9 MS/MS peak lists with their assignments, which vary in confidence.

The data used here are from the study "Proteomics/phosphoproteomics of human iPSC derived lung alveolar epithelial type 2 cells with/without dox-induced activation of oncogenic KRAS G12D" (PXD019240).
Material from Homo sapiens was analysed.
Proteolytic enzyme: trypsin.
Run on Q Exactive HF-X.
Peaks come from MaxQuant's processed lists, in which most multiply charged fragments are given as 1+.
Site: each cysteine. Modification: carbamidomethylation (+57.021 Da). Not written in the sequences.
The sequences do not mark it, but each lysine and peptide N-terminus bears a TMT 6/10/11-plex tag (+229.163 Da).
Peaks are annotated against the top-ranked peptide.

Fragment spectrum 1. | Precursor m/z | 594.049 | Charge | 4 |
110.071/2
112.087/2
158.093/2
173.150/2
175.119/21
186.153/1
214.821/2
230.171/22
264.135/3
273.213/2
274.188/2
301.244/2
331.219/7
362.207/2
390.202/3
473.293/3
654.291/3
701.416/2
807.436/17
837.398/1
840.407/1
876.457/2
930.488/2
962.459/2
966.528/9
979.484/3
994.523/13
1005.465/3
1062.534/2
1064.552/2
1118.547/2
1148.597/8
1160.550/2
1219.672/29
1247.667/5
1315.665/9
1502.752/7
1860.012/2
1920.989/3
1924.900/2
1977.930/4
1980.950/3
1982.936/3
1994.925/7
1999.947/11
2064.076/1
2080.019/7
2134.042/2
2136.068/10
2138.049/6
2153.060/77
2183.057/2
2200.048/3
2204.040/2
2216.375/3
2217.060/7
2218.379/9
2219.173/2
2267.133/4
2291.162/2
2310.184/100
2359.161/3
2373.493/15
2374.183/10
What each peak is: 1219.672 a7, 230.171 whole tag, 175.119 y1, 807.436 y4, 994.523 b4, 1315.665 y10-CH4SO, 966.528 a4, 1148.597 b6, 1502.752 b10-CH4SO, 1247.667 b7, 390.202 b1, 979.484 y6, 1860.012 b11-CH4SO, 112.087 Imm-R-NH3, 158.093 y1-NH3, 962.459 y6-NH3, 362.207 a1
Peptide: CSCKPGVM[Oxidation]GDKCDR - strong, 90%
Chemical formula: C87[13C]12H168N25[15N]3O30S4

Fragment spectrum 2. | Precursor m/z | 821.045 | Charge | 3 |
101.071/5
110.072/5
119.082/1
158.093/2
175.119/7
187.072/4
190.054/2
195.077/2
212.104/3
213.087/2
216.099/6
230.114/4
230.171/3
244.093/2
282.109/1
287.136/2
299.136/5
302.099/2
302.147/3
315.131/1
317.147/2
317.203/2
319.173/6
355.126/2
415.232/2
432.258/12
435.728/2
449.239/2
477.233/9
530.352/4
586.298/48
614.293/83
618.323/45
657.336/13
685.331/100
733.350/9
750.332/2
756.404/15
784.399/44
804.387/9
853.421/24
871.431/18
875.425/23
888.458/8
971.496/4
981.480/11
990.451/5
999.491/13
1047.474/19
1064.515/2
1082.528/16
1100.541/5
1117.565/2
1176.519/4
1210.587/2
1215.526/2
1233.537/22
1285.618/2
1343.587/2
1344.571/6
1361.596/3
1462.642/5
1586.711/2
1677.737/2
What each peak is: 685.331 b4, 614.293 b3, 586.298 a3, 618.323 y6, 784.399 b5, 853.421 b6-H2O, 875.425 y9, 1233.537 y13, 1047.474 y11, 871.431 b6, 1082.528 b8-H2O, 756.404 a5, 999.491 b7, 657.336 a4, 432.258 y4, 981.480 b7-H2O, 477.233 b2, 733.350 y7, 804.387 y8, 175.119 y1, 216.099 SQ internal, 319.173 y3, 1344.571 y14-NH3, 1100.541 b8, 1462.642 y15, 990.451 y10, 299.136 SQT-H2O internal, 101.071 Imm-Q, 110.072 Imm-H, 1176.519 y12, 230.114 QT internal, 971.496 a7, 187.072 GE internal, 1361.596 y14, 230.171 whole tag, 302.147 y3-NH3, 212.104 QT-H2O internal, 317.147 SQT internal, 415.232 y4-NH3, 158.093 y1-NH3, 1210.587 b9-H2O, 287.136 TQG internal, 449.239 a2, 1285.618 b10, 317.203 b1, 302.099 EGD internal, 1343.587 y14-H2O, 244.093 GEG internal, 1215.526 y13-H2O, 1677.737 y17, 1586.711 b13, 315.131 QGE internal
Peptide: SCHAVSQTQGEGDAADGEIGSR - very strong, 99%
Chemical formula: C94[13C]4H158N31[15N]O40S

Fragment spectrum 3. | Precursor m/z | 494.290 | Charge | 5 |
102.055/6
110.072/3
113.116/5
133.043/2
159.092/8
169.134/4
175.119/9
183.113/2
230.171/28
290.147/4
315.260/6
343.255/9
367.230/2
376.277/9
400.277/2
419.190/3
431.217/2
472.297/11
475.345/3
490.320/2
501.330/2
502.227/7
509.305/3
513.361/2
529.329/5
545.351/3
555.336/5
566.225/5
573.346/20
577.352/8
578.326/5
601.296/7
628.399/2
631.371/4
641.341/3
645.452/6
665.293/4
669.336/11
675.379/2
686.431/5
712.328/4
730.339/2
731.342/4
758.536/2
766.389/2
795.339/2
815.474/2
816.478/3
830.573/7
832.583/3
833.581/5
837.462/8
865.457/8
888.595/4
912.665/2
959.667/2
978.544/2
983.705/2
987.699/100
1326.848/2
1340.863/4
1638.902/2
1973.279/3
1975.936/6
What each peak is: 230.171 whole tag, 669.336 b4, 376.277 y1, 159.092 Imm-W, 577.352 y3, 865.457 b6, 837.462 a6, 509.305 b3, 110.072 Imm-H, 641.341 a4, 490.320 y2, 766.389 b5, 367.230 b1, 133.043 Imm-C(cam), 978.544 b7
Peptide: HAACPVLVGNKWVSNK - strong, 90%
Chemical formula: C103[13C]12H186N27[15N]3O27S

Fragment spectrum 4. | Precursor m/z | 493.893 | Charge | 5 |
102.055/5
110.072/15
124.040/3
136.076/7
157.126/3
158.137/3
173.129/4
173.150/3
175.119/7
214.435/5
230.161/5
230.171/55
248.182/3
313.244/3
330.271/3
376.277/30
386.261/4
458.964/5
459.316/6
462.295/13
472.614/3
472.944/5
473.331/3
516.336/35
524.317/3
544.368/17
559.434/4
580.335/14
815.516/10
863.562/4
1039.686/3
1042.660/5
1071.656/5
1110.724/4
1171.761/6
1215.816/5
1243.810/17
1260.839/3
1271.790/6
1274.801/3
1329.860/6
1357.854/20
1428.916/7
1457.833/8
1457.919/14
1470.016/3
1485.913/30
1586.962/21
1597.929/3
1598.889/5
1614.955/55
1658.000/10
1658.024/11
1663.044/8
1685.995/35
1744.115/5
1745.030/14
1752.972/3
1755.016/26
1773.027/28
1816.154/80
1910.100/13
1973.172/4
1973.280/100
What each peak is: 230.171 whole tag, 1614.955 b9, 1685.995 b10, 516.336 y3-CH4SO, 376.277 y1, 1485.913 b8, 1773.027 b11, 1755.016 b11-H2O, 1586.962 a9, 1357.854 b7, 1243.810 b6, 1745.030 a11, 1457.919 a8, 580.335 y3, 815.516 b4, 1658.000 a10, 459.316 y2-CH4SO, 1329.860 a7, 1215.816 a6, 102.055 Imm-E, 1597.929 b9-NH3
Peptide: NKGGAKNQEASLGM[Oxidation]K - very strong, 99%
Chemical formula: C94[13C]16H189N25[15N]4O31S

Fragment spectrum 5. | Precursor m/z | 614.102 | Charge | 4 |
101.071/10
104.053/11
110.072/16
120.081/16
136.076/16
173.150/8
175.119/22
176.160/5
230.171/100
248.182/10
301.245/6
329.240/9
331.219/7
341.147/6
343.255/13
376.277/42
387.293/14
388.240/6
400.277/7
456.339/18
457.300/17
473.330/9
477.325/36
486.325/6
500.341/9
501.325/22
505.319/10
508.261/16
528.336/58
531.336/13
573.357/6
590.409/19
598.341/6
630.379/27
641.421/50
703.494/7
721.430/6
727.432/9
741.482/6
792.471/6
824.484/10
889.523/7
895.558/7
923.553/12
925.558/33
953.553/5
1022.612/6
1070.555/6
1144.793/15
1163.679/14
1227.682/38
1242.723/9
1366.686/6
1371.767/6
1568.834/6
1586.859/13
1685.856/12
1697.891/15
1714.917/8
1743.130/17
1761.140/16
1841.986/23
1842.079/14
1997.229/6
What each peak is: 230.171 whole tag, 528.336 b4, 641.421 b5, 175.119 y1, 457.300 b3, 101.071 Imm-Q, 500.341 a4, 329.240 b1, 400.277 b2, 1568.834 y12-NH3, 301.245 a1
Peptide: VAGALVQNTEKGPNAEQLR - strong, 90%
Chemical formula: C100[13C]8H183N29[15N]2O33

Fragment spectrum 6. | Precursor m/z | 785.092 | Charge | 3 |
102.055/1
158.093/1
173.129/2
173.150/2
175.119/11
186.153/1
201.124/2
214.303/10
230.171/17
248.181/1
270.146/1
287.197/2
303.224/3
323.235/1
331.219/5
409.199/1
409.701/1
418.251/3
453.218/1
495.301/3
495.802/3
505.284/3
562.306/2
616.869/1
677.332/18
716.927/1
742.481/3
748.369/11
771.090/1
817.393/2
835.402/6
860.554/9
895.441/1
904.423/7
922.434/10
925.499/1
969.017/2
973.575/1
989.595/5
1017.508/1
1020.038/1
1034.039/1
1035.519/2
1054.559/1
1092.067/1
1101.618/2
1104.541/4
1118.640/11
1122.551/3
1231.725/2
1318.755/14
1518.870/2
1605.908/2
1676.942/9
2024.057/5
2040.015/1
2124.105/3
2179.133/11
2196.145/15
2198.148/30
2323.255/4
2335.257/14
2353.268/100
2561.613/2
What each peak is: 2353.268 precursor, 677.332 b5, 230.171 whole tag, 1318.755 y9, 1118.640 y7, 175.119 y1, 748.369 b6, 922.434 b8, 1676.942 y13, 860.554 y5, 904.423 b8-H2O, 835.402 b7, 989.595 y6, 331.219 b1, 1104.541 b10-H2O, 495.802 y6 2+ M+1, 1122.551 b10, 495.301 y6 2+, 505.284 b3, 418.251 b2, 303.224 a1, 742.481 y4-NH3, 1101.618 y7-NH3, 817.393 b7-H2O, 1605.908 y12, 1035.519 b9, 1231.725 y8, 562.306 b4, 173.129 SL-CO internal, 201.124 SL internal, 1518.870 y11, 102.055 Imm-E, 323.235 y3 2+, 1017.508 b9-H2O, 158.093 y1-NH3
Peptide: TSSGDASSLSIEETNKLR - very strong, 99%
Chemical formula: C92[13C]8H171N25[15N]2O37

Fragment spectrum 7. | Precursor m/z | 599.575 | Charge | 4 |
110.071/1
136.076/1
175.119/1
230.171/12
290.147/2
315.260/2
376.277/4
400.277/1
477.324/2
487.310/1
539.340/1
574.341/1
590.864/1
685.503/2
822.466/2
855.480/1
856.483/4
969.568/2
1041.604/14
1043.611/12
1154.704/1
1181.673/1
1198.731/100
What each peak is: 230.171 whole tag, 290.147 y2, 175.119 y1, 136.076 Imm-Y
Peptide: VKVYTLNEDRQWDDR - weak, 60%

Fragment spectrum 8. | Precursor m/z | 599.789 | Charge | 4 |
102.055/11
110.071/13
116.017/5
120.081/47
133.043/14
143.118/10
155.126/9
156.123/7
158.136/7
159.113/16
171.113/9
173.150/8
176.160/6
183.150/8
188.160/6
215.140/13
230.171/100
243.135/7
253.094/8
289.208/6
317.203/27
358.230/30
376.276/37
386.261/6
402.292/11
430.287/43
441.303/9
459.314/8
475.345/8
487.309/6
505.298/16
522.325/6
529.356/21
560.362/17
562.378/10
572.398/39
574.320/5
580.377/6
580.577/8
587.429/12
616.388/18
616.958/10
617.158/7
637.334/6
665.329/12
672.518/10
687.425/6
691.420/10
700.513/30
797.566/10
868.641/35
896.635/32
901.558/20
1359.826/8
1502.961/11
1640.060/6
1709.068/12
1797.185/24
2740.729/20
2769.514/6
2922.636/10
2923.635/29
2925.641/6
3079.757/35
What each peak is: 230.171 whole tag, 120.081 Imm-F, 572.398 y3, 376.276 y1, 358.230 b1, 505.298 b2, 133.043 Imm-C(cam), 110.071 Imm-H, 665.329 b3, 102.055 Imm-E, 475.345 y2, 637.334 a3, 687.425 y4
Peptide: QFCFNCGENWHDPVK - very strong, 99%
Chemical formula: C101[13C]8H156N26[15N]2O29S2

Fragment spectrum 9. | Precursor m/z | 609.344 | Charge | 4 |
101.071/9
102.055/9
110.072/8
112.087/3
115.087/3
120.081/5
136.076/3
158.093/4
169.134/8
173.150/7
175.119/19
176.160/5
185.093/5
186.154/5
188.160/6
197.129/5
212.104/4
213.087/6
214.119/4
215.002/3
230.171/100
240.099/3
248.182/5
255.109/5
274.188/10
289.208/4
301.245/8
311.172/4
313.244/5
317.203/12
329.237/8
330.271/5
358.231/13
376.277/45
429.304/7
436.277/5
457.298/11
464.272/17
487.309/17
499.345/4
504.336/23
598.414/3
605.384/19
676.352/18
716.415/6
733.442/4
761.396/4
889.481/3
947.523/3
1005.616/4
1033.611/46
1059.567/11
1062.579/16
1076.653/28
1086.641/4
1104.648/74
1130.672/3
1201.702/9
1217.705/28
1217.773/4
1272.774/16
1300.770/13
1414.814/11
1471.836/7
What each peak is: 230.171 whole tag, 1104.648 b6, 1033.611 b5, 376.277 y1, 1076.653 a6, 504.336 y2, 605.384 y3, 676.352 b4, 464.272 b2, 487.309 y2-NH3, 1272.774 a8, 1300.770 b8, 317.203 b1, 1414.814 b9, 101.071 Imm-Q, 1201.702 b7, 102.055 Imm-E, 169.134 PV-CO internal, 1471.836 b10, 429.304 KA internal, 716.415 y4-NH3, 213.087 PD internal, 436.277 a2, 120.081 Imm-F, 197.129 PV internal, 185.093 PD-CO internal, 289.208 a1, 1005.616 a5, 733.442 y4, 311.172 PVN internal, 214.119 VN internal, 1086.641 b6-H2O
Peptide: SFPDKAPVNGTEQTQK - very strong, 99%
Chemical formula: C99[13C]12H179N24[15N]3O33